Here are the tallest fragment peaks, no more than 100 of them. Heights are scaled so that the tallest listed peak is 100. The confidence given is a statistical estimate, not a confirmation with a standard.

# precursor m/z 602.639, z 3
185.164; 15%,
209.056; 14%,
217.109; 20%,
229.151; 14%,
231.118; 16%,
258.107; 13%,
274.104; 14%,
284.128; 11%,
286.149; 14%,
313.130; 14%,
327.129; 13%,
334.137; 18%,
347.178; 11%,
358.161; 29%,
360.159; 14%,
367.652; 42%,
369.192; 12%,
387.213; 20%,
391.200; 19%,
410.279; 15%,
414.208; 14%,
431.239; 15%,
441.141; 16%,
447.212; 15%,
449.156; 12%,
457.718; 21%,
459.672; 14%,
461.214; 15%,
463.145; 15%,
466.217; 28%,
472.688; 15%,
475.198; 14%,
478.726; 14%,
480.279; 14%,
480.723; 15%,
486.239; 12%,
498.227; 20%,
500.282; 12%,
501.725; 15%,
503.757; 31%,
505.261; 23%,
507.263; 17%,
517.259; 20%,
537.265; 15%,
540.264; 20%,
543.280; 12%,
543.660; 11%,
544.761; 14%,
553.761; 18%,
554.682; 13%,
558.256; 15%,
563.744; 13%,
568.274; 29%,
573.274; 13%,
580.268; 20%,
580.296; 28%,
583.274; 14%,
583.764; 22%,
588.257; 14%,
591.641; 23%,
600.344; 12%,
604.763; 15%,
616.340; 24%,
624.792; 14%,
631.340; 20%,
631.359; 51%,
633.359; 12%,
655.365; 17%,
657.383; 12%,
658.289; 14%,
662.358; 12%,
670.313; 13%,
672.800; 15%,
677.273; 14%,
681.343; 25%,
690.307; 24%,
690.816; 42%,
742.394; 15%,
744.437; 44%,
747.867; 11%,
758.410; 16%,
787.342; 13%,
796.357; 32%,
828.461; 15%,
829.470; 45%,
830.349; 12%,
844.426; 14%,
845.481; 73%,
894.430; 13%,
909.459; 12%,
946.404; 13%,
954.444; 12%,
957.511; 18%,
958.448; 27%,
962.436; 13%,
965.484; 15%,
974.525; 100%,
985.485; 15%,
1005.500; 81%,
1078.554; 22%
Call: LVTIDEEPLDTPHNGR
Assignment confidence: 0.90
PTMs: none; Bonds covered: 7 of 15; Protein: Sensory/regulatory protein RpfC (CCNA_02945, A0A0H3CBU6); Protein's organism: Caulobacter vibrioides; Precursor neutral mass: 1804.895 Da
Ions assigned: 185.164 a2 | 466.217 y4-NH3 | 503.757 y9++ | 568.274 y10++ | 580.296 y5 | 681.343 y6 | 690.307 y12++ | 796.357 y7 | 909.459 y8
Likely also present: MVETLSANLAR [z=2] - 231.118 b2 | 360.159 b3 | 744.437 y7 | 845.481 y8 | 974.525 y9

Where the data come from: The specimen is from Caulobacter vibrioides NA1000. Recorded for this sample: strain: NA1000; material: whole cells. Proteolysis was carried out with trypsin. Run on timsTOF Pro.